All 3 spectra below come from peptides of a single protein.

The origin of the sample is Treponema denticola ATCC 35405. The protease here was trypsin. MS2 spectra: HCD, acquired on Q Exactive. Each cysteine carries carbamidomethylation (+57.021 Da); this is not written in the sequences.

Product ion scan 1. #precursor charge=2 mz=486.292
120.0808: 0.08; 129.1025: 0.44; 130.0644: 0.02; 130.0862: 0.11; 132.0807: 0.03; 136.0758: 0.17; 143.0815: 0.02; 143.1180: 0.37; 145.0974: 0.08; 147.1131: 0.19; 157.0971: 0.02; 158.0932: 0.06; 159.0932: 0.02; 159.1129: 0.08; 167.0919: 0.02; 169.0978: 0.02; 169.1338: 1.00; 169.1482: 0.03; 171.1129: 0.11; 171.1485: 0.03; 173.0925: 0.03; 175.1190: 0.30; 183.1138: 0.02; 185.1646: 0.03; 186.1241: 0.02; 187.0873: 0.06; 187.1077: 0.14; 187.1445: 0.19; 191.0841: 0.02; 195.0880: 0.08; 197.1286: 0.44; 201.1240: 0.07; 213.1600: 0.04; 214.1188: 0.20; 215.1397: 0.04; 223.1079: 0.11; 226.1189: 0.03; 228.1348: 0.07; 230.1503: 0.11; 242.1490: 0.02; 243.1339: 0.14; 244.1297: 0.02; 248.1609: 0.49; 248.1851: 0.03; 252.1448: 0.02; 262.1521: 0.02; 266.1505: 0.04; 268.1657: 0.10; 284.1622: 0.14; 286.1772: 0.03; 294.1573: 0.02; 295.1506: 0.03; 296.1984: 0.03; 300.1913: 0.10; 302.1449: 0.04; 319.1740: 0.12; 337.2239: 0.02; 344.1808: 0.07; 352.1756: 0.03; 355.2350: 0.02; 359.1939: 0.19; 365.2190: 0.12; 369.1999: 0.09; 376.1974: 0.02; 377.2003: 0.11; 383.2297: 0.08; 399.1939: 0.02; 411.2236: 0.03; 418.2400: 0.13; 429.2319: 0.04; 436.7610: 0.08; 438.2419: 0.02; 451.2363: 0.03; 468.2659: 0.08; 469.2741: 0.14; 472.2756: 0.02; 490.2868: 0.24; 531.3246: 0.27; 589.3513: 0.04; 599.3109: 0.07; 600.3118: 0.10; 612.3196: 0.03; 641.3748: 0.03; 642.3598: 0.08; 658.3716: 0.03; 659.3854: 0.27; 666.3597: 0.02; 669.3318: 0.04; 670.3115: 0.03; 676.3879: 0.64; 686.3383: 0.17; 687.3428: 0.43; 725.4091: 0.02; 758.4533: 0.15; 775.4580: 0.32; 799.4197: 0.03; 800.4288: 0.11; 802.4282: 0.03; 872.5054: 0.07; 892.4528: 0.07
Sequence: VPVSVLETK
Estimated confidence: 0.99
Ions assigned: y1-H2O 129.1025; y1-NH3 130.0862; y1 147.1131; a2 169.1338; b2 197.1286; y2-H2O 230.1503; y2 248.1609; internal PVS-H2O 266.1505; internal PVS 284.1622; y5-H2O^2 286.1772; b3 296.1984; internal SVL 300.1913; internal LET 344.1808; a4 355.2350; y3-H2O 359.1939; b4-H2O 365.2190; y3 377.2003; b4 383.2297; internal SVLE 429.2319; y8^2 436.7610; y4-H2O 472.2756; y4 490.2868; y5 589.3513; y6-H2O 658.3716; y6 676.3879; y7 775.4580; y8 872.5054
Probably mixed in: GLISMVGHR, 2+, precursor 485.27. Ions: b2 171.1129; y1 175.1190; y3 369.1999; y4 468.2659; y5 599.3109; y6 686.3383; y7 799.4197

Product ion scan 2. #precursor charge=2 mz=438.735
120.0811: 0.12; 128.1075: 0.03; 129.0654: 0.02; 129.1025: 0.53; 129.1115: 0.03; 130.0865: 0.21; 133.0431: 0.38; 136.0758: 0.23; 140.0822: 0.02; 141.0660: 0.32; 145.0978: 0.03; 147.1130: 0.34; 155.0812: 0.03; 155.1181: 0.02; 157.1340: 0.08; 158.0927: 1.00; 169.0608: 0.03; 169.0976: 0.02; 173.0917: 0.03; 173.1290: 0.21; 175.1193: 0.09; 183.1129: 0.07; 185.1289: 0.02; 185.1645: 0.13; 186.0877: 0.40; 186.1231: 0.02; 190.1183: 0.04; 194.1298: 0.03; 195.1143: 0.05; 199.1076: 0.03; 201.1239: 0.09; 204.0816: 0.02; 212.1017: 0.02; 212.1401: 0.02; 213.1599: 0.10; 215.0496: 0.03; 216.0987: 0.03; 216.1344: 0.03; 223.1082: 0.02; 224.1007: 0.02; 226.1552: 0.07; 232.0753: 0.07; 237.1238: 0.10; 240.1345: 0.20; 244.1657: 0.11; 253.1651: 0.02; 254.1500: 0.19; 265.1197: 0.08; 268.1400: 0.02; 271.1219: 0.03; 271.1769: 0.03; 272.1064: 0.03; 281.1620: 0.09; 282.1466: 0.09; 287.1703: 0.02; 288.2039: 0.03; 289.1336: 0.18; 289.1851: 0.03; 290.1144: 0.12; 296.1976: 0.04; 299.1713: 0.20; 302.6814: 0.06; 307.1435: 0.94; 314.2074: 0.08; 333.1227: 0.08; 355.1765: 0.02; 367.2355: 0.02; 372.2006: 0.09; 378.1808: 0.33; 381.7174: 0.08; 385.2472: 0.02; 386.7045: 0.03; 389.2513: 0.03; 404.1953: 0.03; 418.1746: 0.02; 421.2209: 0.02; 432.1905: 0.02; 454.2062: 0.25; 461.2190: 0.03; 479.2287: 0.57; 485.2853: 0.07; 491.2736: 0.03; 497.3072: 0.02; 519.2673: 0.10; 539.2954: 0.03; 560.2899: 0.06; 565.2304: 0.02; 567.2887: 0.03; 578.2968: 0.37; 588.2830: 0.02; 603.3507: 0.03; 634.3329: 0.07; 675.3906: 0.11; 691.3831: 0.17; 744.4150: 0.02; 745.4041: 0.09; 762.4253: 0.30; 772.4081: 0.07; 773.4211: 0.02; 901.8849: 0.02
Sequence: NALVTACK
Estimated confidence: 0.99
Ions assigned: y1-H2O 129.1025; y1-NH3 130.0865; imm C(cam) 133.0431; internal TA-CO 145.0978; y1 147.1130; internal TA-H2O 155.0812; internal AL-CO 157.1340; a2 158.0927; b2-NH3 169.0608; internal TA 173.0917; internal VT-CO 173.1290; internal VT-H2O 183.1129; internal AL 185.1289; internal LV-CO 185.1645; b2 186.0877; internal VT 201.1239; internal AC-CO 204.0816; internal LV 213.1599; internal AC 232.0753; a3 271.1769; b3-H2O 281.1620; b3-NH3 282.1466; y2-H2O 289.1336; y2-NH3 290.1144; internal LVT-H2O 296.1976; b3 299.1713; y2 307.1435; internal LVT 314.2074; internal TAC 333.1227; y3 378.1808; y7^2 381.7174; internal ALVT 385.2472; internal VTAC 432.1905; y4-H2O 461.2190; y4 479.2287; y5-H2O 560.2899; y5 578.2968; y6 691.3831; y7-H2O 744.4150; y7 762.4253

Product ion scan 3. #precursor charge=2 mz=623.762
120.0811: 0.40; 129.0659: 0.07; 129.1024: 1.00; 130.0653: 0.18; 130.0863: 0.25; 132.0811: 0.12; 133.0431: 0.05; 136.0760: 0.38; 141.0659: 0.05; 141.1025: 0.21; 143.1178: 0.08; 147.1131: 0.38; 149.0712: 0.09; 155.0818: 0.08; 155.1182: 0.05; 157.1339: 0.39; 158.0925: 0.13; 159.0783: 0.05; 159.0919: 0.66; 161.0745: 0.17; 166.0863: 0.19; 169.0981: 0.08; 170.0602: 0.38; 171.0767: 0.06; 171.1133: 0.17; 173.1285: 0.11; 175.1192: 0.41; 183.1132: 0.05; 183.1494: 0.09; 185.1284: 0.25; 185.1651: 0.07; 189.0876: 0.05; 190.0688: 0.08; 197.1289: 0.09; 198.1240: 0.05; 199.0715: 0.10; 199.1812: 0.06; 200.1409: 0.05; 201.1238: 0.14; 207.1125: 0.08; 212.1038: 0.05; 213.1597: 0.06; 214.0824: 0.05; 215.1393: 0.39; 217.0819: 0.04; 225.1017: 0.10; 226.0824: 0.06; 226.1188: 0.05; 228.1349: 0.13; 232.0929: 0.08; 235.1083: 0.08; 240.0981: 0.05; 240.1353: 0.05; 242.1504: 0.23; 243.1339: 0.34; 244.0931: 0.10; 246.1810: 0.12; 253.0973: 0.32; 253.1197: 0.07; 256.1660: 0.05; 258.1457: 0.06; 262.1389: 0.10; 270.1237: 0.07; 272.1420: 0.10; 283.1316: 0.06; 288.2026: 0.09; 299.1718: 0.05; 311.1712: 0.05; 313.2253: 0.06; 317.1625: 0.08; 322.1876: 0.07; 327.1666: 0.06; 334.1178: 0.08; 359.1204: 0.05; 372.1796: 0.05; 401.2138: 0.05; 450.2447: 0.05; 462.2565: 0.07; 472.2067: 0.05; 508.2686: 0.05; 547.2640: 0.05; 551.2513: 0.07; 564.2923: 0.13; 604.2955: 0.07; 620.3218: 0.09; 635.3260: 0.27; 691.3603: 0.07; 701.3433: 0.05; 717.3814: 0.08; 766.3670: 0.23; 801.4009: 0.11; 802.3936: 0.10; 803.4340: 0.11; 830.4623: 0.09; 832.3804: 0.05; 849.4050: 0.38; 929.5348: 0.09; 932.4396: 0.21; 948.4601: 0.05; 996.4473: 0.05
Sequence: WM(+15.99)M(+15.99)MANQFR
Estimated confidence: 0.95
Ions assigned: imm F 120.0811; y1-NH3 158.0925; imm W 159.0919; y1 175.1192; b2-CH4SO 270.1237; y2 322.1876; y3 450.2447; y4-NH3 547.2640; y4 564.2923; y5 635.3260; y6 766.3670; y7-CH4SO 849.4050

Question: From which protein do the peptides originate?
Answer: Trigger factor (tig, Q73M39).

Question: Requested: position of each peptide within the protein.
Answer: VPVSVLETK (51-59), NALVTACK (155-162), WMMMANQFR (325-333).

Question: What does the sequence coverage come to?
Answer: Covered: 26 of 451 residues = 6%.